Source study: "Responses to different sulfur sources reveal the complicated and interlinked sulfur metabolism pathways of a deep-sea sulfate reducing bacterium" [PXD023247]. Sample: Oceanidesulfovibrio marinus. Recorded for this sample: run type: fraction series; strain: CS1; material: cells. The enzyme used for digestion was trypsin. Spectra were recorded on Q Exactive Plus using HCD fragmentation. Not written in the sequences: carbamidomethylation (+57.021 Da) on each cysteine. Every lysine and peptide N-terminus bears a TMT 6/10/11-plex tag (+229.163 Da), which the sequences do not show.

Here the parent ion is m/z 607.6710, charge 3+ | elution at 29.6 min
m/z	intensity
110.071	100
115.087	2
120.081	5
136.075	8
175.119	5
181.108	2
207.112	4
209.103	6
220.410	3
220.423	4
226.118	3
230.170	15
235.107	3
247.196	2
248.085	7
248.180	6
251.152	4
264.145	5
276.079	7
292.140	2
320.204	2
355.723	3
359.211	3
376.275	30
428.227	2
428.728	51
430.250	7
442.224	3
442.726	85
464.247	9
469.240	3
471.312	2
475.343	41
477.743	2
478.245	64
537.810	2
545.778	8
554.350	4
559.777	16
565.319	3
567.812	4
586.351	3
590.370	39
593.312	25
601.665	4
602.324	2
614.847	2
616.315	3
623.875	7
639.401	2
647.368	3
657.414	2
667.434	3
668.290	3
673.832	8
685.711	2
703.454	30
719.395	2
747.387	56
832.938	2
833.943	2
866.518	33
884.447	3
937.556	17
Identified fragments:
- 376.28: y1 +K
- 475.34: y2 +V
- 590.37: y3 +D
- 703.45: y4 +L
- 866.52: y5 +Y
- 937.56: y6 +A
- 537.81: y7(2+) +H
- 614.85: y9(2+) +PG
- 359.21: b1 +E
- 430.25: b2 +A
- 593.31: b3 +Y
- 747.39: b5 +PG
- 884.45: b6 +H
- 442.73: b6(2+)
- 478.25: b7(2+) +A
- 559.78: b8(2+) +Y
- 616.32: b9(2+) +L
- 673.83: b10(2+) +D
- 469.24: b7-H2O(2+)
- 565.32: a3
- 719.40: a5
- 601.67: parent-H2O(3+)
- 181.11: internal HA-CO
- 207.11: internal AY-CO
- 209.10: internal HA
- 235.11: internal AY
- 292.14: internal PGH
- 110.07: imm(H)
- 136.08: imm(Y)
- 230.17: intact tag
Top candidate: EAYPGHAYLDVK
Confidence: firm
Modified residues: only the fixed ones
Calculated monoisotopic mass: 1819.9874 Da
Matched intensity: 78%
Bonds covered: 10 of 11
From protein: Glutaredoxin (DQK91_04495, A0A6P1ZNN6)
Residues: 19-30
Organism: Oceanidesulfovibrio marinus
Measured neutral mass: 1819.991 Da
Order not fixed by the main ion series: P4-G5